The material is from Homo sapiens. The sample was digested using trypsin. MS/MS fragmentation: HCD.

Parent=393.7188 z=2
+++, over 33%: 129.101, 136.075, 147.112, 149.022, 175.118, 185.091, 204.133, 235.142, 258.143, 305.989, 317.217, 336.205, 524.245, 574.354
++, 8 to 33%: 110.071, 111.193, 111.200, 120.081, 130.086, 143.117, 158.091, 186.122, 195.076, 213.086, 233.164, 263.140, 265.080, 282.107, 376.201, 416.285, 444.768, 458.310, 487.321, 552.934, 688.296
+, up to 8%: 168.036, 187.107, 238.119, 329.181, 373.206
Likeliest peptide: DPSAVLGK
P(correct): 99%
PTMs: none | Calculated mass: 785.4283 Da | Mass error: -6.7 ppm | Measured neutral mass: 785.423 Da | Order not fixed by the main ion series: none
Fragment ions: 129.101 = y1-H2O+ | 130.086 = y1-NH3+ | 147.112 = y1+ | 185.091 = a2+ | 186.122 = y2-H2O+ | 187.107 = y2-NH3+ | 195.076 = b2-H2O+ | 204.133 = y2+ | 213.086 = b2+ | 258.143 = internal SAV | 282.107 = b3-H2O+ | 317.217 = y3+ | 336.205 = y7++ | 416.285 = y4+ | 487.321 = y5+ | 574.354 = y6+